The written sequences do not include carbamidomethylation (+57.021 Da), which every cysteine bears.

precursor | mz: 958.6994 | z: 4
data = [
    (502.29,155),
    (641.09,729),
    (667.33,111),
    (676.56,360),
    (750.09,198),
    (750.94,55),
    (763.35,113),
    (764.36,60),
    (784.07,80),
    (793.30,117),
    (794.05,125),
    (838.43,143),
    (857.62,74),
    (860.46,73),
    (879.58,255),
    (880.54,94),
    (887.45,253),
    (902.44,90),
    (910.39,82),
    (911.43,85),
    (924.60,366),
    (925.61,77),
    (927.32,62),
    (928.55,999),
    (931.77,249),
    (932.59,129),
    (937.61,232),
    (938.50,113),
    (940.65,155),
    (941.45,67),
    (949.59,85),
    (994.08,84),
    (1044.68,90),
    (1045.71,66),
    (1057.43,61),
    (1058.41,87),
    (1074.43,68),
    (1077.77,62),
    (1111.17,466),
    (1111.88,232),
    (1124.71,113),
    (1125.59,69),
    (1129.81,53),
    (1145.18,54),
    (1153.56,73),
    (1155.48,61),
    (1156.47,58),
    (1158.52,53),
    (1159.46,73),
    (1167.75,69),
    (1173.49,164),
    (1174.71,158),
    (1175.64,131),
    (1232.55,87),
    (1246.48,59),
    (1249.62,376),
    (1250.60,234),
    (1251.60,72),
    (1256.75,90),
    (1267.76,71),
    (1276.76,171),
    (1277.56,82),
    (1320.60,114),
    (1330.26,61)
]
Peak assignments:
ion	m/z
y4	502.29
y11^2	641.09
y12^2	676.56
y15^2	857.62
y16^2	937.61
y17^2	994.08
y18^2	1044.68
y19^2	1124.71
y21^2	1256.75
y22^2	1330.26
y22^3	887.45
b10	1074.43
b11	1173.49
b12	1320.60
b22^2	1276.76
y16-H2O^2	928.55
b10-NH3	1057.43
b11-H2O	1155.48
b20-H2O^2	1158.52
b22-H2O^2	1267.76
y13^2 or y19^3	750.09
Candidate sequences:
  LNSLTDESVDVFYTCTLCQSFAPSHVCVVTPER	90%
Modifications: only the fixed ones
Formula: C165H255N43O56S3
Theoretical neutral mass: 3830.7590 Da
Error: +2.5 ppm
Backbone bonds with an ion: 11 of 32
Measured neutral mass: 3830.768 Da
Order not shown by the fragments: L1-D10, Y13-T14, Q19-F21, P23-V29, T30-R33

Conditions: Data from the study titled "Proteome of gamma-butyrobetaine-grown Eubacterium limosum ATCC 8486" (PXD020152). Organism of origin: Eubacterium limosum. Proteins were cut into peptides with trypsin. MS used: Orbitrap Fusion. Fragments were measured at unit resolution, so match them within 0.5 m/z.